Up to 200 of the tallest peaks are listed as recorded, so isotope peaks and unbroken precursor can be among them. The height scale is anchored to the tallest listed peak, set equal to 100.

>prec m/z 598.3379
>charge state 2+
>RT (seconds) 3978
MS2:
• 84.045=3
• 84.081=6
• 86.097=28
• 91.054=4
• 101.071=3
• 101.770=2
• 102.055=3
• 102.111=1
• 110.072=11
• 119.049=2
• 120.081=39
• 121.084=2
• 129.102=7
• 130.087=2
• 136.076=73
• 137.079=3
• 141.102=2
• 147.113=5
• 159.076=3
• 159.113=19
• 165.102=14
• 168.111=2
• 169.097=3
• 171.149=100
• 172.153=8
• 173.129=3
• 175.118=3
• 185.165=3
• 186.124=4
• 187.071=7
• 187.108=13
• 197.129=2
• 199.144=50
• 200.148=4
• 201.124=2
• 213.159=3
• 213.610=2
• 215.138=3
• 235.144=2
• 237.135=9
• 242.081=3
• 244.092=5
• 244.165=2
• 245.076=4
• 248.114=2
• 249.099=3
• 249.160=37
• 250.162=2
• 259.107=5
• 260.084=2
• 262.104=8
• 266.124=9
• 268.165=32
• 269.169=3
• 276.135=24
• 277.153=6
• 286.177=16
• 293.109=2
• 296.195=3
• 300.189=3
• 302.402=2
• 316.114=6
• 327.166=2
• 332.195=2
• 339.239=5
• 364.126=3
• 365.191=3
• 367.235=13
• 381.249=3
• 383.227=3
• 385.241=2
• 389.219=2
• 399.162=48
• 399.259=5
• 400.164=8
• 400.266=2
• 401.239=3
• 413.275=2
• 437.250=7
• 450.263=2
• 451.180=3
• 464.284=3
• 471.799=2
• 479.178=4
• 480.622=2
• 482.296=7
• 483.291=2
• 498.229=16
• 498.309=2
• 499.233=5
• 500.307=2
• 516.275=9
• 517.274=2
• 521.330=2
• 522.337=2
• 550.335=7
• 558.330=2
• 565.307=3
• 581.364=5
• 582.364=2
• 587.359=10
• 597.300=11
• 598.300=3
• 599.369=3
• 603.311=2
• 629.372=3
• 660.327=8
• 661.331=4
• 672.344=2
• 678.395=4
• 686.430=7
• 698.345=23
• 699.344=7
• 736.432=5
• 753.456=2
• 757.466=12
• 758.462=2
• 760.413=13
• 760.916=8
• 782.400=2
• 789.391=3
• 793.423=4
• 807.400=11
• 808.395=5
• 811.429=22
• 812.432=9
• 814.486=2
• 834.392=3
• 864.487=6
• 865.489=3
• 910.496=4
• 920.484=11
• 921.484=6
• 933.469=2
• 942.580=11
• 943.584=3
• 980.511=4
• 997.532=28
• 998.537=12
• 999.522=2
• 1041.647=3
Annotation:
* 262.104 = y2+ +QD
* 399.162 = y3+ +H
* 498.229 = y4+ +V
* 698.345 = y6+ +TV
* 811.429 = y7+ +L
* 910.496 = y8+ +V
* 997.532 = y9+ +S
* 199.144 = b2+ +VV
* 286.177 = b3+ +S
* 385.241 = b4+ +V
* 244.092 = y2-H2O+
* 245.076 = y2-NH3+
* 793.423 = y7-H2O+
* 980.511 = y9-NH3+
* 268.165 = b3-H2O+
* 367.235 = b4-H2O+
* 581.364 = b6-H2O+
* 171.149 = a2+
* 159.113 = internal VS-CO
* 169.097 = internal VS-H2O
* 173.129 = internal TV-CO
* 185.165 = internal VL-CO
* 187.108 = internal VS
* 197.129 = internal LT-H2O
* 201.124 = internal TV
* 213.159 = internal VL
* 215.138 = internal LT
* 237.135 = internal VH
* 266.124 = internal HQ
* 300.189 = internal SVL
* 365.191 = internal VHQ
* 399.259 = internal VSVL
* 401.239 = internal SVLT
* 413.275 = internal VLTV
* 437.250 = internal TVVH
* 84.045 = Q-NH3 immonium
* 86.097 = L/I immonium
* 101.071 = Q immonium
* 110.072 = H immonium
* 172.153 = a2+ isotope
* 200.148 = b2+ isotope
* 269.169 = b3-H2O+ isotope
* 400.164 = y3+ isotope
* 400.266 = internal VSVL isotope
* 499.233 = y4+ isotope
* 582.364 = b6-H2O+ isotope
* 699.344 = y6+ isotope
* 812.432 = y7+ isotope
* 998.537 = y9+ isotope
Shortlist: {"VVSVLTVVHQD": "99%"}
Modified residues: none | Theoretical neutral mass: 1194.6608 Da | Precursor error: +0.3 ppm | Explained intensity: 52% | Backbone bonds with an ion: 7 of 10 | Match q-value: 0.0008 | Taxon: Homo sapiens | Neutral mass: 1194.661 Da | Residues the ladder does not order: T6-V7, Q10-D11

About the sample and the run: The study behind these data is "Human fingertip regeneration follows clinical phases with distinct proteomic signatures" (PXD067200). Sample organism: Homo sapiens. Conditions of this sample: material: wound fluid; clinical group: fingertip amputation wound; treatment: silicone finger cap. Protease for the digest: trypsin. The mass spectrometer used for acquisition was Q Exactive HF.